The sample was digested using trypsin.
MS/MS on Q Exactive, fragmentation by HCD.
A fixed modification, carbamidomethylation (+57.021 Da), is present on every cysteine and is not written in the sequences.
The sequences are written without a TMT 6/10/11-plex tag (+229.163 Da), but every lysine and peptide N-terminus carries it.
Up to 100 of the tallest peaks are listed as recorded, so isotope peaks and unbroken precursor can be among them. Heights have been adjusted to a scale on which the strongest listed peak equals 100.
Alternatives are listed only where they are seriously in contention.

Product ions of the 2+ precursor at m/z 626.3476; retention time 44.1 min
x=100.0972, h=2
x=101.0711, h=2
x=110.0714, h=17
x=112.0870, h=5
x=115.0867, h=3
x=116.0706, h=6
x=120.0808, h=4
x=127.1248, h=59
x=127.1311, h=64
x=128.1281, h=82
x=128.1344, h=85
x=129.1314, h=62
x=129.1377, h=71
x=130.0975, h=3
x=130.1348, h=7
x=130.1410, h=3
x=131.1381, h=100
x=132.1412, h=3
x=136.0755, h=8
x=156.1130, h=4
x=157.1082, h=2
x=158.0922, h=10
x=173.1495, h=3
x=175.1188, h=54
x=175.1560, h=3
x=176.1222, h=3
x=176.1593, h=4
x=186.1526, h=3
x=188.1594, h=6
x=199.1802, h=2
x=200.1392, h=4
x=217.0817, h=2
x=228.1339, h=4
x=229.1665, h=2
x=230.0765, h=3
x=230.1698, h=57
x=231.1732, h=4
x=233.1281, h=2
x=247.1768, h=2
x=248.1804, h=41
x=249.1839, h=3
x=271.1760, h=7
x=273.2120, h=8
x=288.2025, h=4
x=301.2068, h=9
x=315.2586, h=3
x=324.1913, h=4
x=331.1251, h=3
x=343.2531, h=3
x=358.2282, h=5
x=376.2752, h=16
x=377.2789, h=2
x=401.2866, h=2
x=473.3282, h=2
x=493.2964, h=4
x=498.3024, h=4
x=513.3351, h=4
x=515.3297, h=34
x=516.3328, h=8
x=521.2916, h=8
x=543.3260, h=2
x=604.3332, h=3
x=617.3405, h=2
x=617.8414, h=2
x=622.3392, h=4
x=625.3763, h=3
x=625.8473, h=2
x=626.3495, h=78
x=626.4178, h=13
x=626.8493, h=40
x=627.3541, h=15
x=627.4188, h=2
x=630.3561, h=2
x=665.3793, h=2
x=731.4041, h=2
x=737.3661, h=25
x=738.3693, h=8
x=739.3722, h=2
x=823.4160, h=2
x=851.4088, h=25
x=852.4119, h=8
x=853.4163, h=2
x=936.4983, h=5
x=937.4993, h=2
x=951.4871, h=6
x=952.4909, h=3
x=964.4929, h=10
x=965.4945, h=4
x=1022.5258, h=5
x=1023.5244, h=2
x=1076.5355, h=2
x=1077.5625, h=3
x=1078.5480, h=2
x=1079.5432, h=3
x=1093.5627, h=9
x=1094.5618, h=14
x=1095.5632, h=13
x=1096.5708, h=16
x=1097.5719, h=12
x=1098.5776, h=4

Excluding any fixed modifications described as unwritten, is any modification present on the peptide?
No reportable modification.

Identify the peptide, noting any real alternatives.
AGYTDNLIR, 0.99

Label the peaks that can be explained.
{"131.1381": "reporter", "128.1344": "reporter", "128.1281": "reporter", "626.3495": "precursor(2+)", "129.1377": "reporter", "127.1311": "reporter", "129.1314": "reporter", "127.1248": "reporter", "230.1698": "intact tag", "175.1188": "y1", "626.8493": "precursor(2+) M+1", "515.3297": "y4", "851.4088": "b6", "737.3661": "b5", "627.3541": "precursor(2+) M+2", "158.0922": "y1-17", "964.4929": "b7", "301.2068": "b1", "273.2120": "a1", "521.2916": "b3", "852.4119": "b6 M+1", "136.0755": "imm Y", "516.3328": "y4 M+1", "738.3693": "b5 M+1", "130.1348": "reporter", "271.1760": "y2-17", "951.4871": "y8", "358.2282": "b2", "112.0870": "imm R-17", "936.4983": "a7", "622.3392": "b4", "228.1339": "int(NL)", "200.1392": "int(NL-28)", "965.4945": "b7 M+1", "231.1732": "intact tag M+1", "498.3024": "y4-17", "288.2025": "y2", "493.2964": "a3", "230.0765": "int(DN)", "130.1410": "reporter", "604.3332": "b4-18", "132.1412": "reporter M+1", "952.4909": "y8 M+1", "176.1222": "y1 M+1", "331.1251": "int(TDN)", "823.4160": "a6", "217.0817": "int(TD)", "617.3405": "precursor-18(2+)", "401.2866": "y3", "630.3561": "y5", "157.1082": "y1-18", "731.4041": "y6", "937.4993": "a7 M+1", "739.3722": "b5 M+2", "853.4163": "b6 M+2", "617.8414": "precursor-18(2+) M+1"}